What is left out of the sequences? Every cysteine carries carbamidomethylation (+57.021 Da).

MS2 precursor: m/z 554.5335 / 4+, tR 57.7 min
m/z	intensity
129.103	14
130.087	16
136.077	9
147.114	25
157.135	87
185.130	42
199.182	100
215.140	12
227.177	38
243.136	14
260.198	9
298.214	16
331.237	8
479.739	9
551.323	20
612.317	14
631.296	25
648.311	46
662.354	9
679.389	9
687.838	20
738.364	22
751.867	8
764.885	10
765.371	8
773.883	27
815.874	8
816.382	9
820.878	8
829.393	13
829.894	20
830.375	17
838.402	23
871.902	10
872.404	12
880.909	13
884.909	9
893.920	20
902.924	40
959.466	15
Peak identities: y1 +K 147.11, y2 +L 260.20, y3 +A 331.24, y5 +GY 551.32, y11++ 631.30, y12++ +L 687.84, y13++ +T 738.36, y14++ +A 773.88, y15++ +E 838.40, y16++ +E 902.92, y17++ +L 959.47, b2 +LL 227.18, b3 +A 298.21, y1-H2O 129.10, y1-NH3 130.09, y6-NH3 662.35, y14-NH3++ 765.37, y15-H2O++ 829.39, y15-NH3++ 829.89, y16-H2O++ 893.92, a2 199.18, internal LA-CO 157.14, internal LA 185.13, internal TL 215.14, internal LE 243.14, Y immonium 136.08
Peptide: LLALEEATLSTDLQQGYALK and a calcium ion in place of two protons (+37.947 Da), position not fixed by the fragments, probability 0.90
Neutral mass: 2214.105 Da

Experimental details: Digestion was done with trypsin. MS instrument: Orbitrap Exploris 480 | fragmentation: HCD.